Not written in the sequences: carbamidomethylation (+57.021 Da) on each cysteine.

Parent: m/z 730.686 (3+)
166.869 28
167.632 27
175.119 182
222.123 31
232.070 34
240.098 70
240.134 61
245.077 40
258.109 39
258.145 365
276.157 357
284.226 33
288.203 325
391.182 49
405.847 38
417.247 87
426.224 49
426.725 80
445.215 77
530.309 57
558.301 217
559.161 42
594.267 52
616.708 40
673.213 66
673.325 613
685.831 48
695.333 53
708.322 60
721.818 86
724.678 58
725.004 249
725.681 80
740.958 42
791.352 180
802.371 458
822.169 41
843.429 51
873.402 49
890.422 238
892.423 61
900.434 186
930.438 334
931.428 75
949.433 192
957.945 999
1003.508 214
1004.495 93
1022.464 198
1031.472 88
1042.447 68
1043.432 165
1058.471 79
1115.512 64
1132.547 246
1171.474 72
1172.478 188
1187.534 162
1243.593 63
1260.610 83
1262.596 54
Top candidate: RSSNLDEQQELVERDDEK (very strong, 99%)
Elemental formula: C87H144N28O38
Theoretical neutral mass: 2189.0196 Da
Backbone bonds with an ion: 12 of 17
Measured neutral mass: 2189.036 Da
Annotated peaks:
  240.098 int. EQ-H2O
  245.077 int. DE
  258.109 int. EQ
  258.145 y2-H2O
  276.157 y2
  391.182 y3
  445.215 b4
  530.309 a5
  558.301 b5
  594.267 b10²⁺
  673.325 b6
  685.831 y11-H2O²⁺
  724.678 prec-H2O³⁺
  725.004 prec-NH3³⁺
  791.352 y6
  802.371 b7
  873.402 y14²⁺
  890.422 y7
  900.434 b15²⁺
  930.438 b8
  949.433 b16-NH3²⁺
  957.945 b16²⁺
  1003.508 y8
  1022.464 b17²⁺
  1115.512 y9-NH3
  1132.547 y9
  1187.534 b10
  1243.593 y10-NH3
  1260.610 y10

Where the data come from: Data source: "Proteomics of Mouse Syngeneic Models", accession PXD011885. The sample material stems from Mus musculus. The sample: strain: EL4; tumor type: T cell lymphoma; extract: membrane-enriched fraction. Protease used: trypsin. Measured on Q Exactive (HCD).